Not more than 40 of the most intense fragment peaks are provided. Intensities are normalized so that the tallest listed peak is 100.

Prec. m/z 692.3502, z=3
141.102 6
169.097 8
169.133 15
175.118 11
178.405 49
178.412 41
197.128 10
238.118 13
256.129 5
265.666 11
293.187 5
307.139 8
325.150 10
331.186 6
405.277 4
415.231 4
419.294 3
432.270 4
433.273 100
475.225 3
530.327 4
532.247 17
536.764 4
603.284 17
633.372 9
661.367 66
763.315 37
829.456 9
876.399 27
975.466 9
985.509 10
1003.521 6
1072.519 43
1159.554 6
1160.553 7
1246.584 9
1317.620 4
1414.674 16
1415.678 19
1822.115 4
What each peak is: 175.12 y1 +R, 475.23 y4 +GQD, 238.12 y4++, 532.25 y5 +G, 603.28 y6 +A, 763.32 y7 +C[+57.0215], 876.40 y8 +I, 975.47 y9 +V, 1072.52 y10 +P, 536.76 y10++, 1159.55 y11 +S, 1246.58 y12 +S, 1317.62 y13 +A, 1414.67 y14 +P, 433.27 b1 +[+304.2071]-Q, 530.33 b2 +P, 661.37 b3 +M, 829.46 b5 +PA, 1003.52 b7 +SS, 985.51 b7-H2O, 405.28 a1, 633.37 a3, 141.10 int. PA-CO, 169.10 int. PA, 169.13 int. PV-CO, 197.13 int. PV, 256.13 int. PAS, 1160.55 y11 iso1, 1415.68 y14 iso1
Likeliest peptide: [+304.2071]-QPMPASSPVIC[+57.0215]AGGQDR (high)
Formula: C80[13C]7H144N24[15N]2O28S2
Explained intensity: 77%
Bonds covered: 14 of 16
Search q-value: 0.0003
Protein: Poly(rC)-binding protein 1 (PCBP1, Q15365)
Neutral mass: 2074.029 Da
Cleavage: one end was not made by the enzyme

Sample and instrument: Taxon: Homo sapiens. Sample conditions: strain: HCT116; material: cell lysate; extract: soluble fraction after 48-58 °C heat gradient; multiplexed treatments: water control, O-acetyl-ADP-ribose, ADP-ribose, nicotinamide, NAD, AMP (1 mM each). Proteolysis was carried out with trypsin. Note that the data were acquired on Orbitrap Fusion Lumos with HCD fragmentation.